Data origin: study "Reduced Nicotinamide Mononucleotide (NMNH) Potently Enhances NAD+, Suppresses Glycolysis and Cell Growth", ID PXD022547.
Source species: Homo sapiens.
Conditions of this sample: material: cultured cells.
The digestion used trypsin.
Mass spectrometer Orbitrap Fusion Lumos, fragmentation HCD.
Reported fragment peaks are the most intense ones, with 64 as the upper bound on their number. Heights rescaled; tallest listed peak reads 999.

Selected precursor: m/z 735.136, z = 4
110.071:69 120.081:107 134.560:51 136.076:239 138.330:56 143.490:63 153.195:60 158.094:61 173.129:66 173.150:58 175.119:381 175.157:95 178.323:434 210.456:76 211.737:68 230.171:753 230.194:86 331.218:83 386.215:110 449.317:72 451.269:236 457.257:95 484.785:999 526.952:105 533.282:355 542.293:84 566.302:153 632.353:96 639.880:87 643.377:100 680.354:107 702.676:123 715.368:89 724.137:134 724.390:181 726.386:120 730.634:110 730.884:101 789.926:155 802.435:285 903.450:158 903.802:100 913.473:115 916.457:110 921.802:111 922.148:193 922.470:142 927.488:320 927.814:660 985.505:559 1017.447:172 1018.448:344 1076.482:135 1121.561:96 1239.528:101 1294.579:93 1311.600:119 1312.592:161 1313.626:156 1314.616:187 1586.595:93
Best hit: (tmt)-TSDVTSTK(tmt)GNEFEDYC(cam)LK(tmt)R
Confidence: 90%
Modified residues: a TMT 6/10/11-plex tag on the N-terminus, a TMT 6/10/11-plex tag on K8, carbamidomethylation on C16 and a TMT 6/10/11-plex tag on K18
Chemical formula: C118[13C]12H208N29[15N]3O42S
Theoretical neutral mass: 2936.5158 Da
From protein: Probable ATP-dependent RNA helicase DDX6 (DDX6, P26196)
Location: 87-105
Taxon: Homo sapiens
Ion assignments: imm. F = 120.081, imm. Y = 136.076, y1-NH3 = 158.094, y1 = 175.119, intact tag = 230.171, b1 = 331.218, y5++ = 484.785, b3 = 533.282, y6++ = 542.293, b4 = 632.353, b8++ = 639.880, y8++ = 680.354, precursor-H2O++++ = 730.634, precursor-NH3++++ = 730.884, b11++ = 789.926, y16+++ = 802.435, b7-H2O = 903.450, b18+++ = 921.802, b14++ = 985.505